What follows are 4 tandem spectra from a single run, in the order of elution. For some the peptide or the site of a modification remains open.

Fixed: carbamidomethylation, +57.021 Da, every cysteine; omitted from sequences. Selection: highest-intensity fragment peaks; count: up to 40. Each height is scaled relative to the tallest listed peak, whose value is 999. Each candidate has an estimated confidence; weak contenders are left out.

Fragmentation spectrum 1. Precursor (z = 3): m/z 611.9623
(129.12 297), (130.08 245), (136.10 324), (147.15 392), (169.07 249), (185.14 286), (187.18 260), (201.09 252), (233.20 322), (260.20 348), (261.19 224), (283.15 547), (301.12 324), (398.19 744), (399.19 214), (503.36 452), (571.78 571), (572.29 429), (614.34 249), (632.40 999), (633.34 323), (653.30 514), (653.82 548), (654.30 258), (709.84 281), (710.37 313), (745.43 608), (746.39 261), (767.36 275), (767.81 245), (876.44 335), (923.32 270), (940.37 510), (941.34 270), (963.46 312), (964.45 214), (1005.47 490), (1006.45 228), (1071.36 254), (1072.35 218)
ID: EGNDLYHEM[+15.9949]IE[+14.0157]GGVIK
Est. probability: 35%
Assignments: 129.12 is y1-H2O, 136.10 is immonium Y, 147.15 is y1, 169.07 is b2-H2O, 187.18 is b2, 260.20 is y2, 283.15 is b3-H2O, 301.12 is b3, 398.19 is y4-H2O or b4-H2O, 503.36 is y9²⁺, 571.78 is y10²⁺, 653.82 is y11²⁺, 709.84 is b12²⁺ or y12²⁺, 767.36 is y13²⁺, 876.44 is y8, 1005.47 is y9, 1006.45 is y9 iso1

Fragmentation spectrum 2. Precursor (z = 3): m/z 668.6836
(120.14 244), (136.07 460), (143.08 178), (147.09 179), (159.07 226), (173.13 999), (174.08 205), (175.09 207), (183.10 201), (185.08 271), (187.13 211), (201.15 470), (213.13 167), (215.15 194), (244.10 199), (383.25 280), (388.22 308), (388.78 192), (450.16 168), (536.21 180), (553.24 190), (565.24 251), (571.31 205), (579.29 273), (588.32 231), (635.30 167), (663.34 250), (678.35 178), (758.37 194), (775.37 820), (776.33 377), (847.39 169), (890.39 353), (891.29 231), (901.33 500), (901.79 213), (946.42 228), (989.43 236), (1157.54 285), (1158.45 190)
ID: not identified

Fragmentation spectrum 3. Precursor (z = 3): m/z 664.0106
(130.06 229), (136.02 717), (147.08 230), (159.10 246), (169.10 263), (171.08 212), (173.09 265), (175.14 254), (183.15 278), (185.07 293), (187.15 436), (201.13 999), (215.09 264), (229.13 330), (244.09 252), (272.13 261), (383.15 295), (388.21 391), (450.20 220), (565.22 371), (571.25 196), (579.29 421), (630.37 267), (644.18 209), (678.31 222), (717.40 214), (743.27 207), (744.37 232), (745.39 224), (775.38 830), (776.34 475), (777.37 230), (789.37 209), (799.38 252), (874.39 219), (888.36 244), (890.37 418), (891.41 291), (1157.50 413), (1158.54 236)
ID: GIAEKGIYPAVDPLDSTSR isolated at M+1
Est. probability: 90%
Assignments: 136.02 is immonium Y, 171.08 is b2, 175.14 is y1, 244.09 is y2-H2O, 388.21 is y7²⁺, 450.20 is y4, 565.22 is y5, 579.29 is y11²⁺, 678.31 is y6, 717.40 is y13²⁺, 775.38 is y7, 776.34 is y7 iso1, 874.39 is y16²⁺, 890.37 is y8, 891.41 is y8 iso1, 1157.50 is y11, 1158.54 is y11 iso1

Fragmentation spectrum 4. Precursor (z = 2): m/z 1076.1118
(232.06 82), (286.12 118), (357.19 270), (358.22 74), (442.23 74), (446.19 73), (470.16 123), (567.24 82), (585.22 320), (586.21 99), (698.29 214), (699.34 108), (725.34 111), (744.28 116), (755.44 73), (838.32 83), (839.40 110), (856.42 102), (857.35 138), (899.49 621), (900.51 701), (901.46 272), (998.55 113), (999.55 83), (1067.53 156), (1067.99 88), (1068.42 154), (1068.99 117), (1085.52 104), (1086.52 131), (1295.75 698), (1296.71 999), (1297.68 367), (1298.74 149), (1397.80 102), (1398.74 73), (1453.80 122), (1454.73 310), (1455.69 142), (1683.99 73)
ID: GVEARDLGGPISVPVGISTLGR isolated at M+1
Est. probability: 90%
Assignments: 232.06 is y2, 286.12 is b3, 357.19 is b4, 358.22 is b4 iso1, 446.19 is y4, 838.32 is b9-NH3, 899.49 is y9, 998.55 is y10, 999.55 is y10 iso1, 1085.52 is y11, 1295.75 is y13

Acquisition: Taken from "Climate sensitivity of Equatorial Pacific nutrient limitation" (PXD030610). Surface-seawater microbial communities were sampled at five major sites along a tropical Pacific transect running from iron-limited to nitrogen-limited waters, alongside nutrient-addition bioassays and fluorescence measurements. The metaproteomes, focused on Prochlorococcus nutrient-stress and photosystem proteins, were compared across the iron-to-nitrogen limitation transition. Sample details: organism: marine plankton community; material: filtered near-surface seawater particles. enzyme=trypsin. Acquisition instrument: Orbitrap Fusion. MS2 resolution: low (0.5 m/z tolerance).